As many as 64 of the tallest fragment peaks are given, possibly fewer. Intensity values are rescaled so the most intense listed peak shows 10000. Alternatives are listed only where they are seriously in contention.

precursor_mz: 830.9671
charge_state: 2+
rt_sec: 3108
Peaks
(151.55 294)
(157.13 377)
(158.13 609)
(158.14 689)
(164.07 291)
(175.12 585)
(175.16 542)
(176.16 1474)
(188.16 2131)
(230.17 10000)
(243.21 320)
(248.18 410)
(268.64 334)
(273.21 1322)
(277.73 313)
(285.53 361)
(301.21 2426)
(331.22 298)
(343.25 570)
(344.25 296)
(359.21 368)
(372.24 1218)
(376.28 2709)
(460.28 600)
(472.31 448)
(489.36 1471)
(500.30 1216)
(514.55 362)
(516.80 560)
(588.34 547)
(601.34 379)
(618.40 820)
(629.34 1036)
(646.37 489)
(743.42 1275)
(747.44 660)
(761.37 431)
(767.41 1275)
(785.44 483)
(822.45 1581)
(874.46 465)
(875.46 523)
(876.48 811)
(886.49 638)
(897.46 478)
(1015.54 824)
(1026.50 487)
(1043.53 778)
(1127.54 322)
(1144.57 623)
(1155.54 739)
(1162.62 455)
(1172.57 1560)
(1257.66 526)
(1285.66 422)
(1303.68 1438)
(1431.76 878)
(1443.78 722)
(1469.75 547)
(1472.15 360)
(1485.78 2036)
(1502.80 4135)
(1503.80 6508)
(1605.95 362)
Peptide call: (+229.16)-AAQEREEELK(+229.16)
Assignment confidence: 99%
Next best: none in contention
PTMs: a TMT 6/10/11-plex tag on the N-terminus and a TMT 6/10/11-plex tag on K10
Precursor error: -0.1 ppm
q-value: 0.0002
From protein: PALM2-AKAP2 fusion protein (PALM2AKAP2, Q9Y2D5)
Location: 959-968
Species: Homo sapiens
Stretches of unproven order: none
Annotated peaks: tag ion (230.17); a1 (273.21); b1 (301.21); a2 (344.25); b2 (372.24); y1 (376.28); a3 (472.31); y2 (489.36); b3 (500.30); y6^2+ (516.80); y3 (618.40); b4 (629.34); y4 (747.44); b5 (785.44); precursor-17^2+ (822.45); y5 (876.48); b6-17 (897.46); a7 (1015.54); b7-17 (1026.50); b7 (1043.53); a8 (1144.57); b8-17 (1155.54); b8 (1172.57); a9 (1257.66); b9 (1285.66)

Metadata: In terms of species, the sample is from Homo sapiens. Sample details: strain: KKU-213; material: biliary tract cancer cells; extract: whole proteome. Digestion of the proteins employed trypsin. Instrument of acquisition: Q Exactive.